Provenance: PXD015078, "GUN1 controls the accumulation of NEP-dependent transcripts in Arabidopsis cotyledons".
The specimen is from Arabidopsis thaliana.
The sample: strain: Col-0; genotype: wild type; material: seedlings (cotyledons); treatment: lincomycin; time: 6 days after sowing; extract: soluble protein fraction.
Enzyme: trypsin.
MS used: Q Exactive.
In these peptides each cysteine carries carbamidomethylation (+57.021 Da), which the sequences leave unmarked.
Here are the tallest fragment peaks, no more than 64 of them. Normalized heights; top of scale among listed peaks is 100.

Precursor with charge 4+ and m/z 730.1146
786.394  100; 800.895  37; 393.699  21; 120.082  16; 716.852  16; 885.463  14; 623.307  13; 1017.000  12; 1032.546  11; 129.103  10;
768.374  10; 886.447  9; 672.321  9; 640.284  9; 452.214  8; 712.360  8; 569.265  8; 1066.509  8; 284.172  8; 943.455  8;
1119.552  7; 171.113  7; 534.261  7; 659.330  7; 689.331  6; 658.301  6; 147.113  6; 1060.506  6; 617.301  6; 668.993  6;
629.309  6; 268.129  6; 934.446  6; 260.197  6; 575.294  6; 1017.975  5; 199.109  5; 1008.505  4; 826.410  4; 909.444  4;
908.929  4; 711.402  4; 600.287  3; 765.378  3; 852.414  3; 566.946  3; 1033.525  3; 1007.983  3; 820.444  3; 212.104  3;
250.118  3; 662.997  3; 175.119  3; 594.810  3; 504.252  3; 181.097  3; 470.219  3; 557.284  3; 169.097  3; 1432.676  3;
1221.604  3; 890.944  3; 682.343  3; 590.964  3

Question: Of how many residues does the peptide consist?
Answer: A total of 27 residues.

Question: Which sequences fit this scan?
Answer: RGPEEISGPHKEDPAPTSFVPNAGYHK (very high, 99%)

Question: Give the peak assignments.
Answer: {"786.394": "y7", "800.895": "b15²⁺", "393.699": "y7²⁺", "120.082": "imm(F)", "716.852": "b13²⁺", "885.463": "y8", "1017.000": "b19²⁺", "1032.546": "y9", "129.103": "y1-H2O", "672.321": "y6-NH3", "640.284": "PNAGYH internal", "569.265": "b5", "1066.509": "b20²⁺", "284.172": "y2", "943.455": "b18²⁺", "1119.552": "y10", "171.113": "PT-CO internal", "534.261": "b15³⁺", "659.330": "b12²⁺", "689.331": "y6", "147.113": "y1", "1060.506": "b10", "629.309": "b18³⁺", "934.446": "b18-H2O²⁺", "575.294": "y5", "199.109": "PT internal", "826.410": "b8", "600.287": "b17³⁺", "765.378": "b14²⁺", "1007.983": "b19-H2O²⁺", "212.104": "b4-NH3²⁺", "594.810": "b11²⁺", "504.252": "y4", "181.097": "PT-H2O internal", "169.097": "PA internal", "1432.676": "b13", "890.944": "b17-H2O²⁺", "682.343": "b6"}

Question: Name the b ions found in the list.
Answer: b5, b6, b8, b10, b11, b12, b13, b14, b15, b17, b18, b19 and b20.

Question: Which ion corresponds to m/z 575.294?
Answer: Peak m/z 575.294 -> y5: the last 5 residues (AGYHK), charge 1+.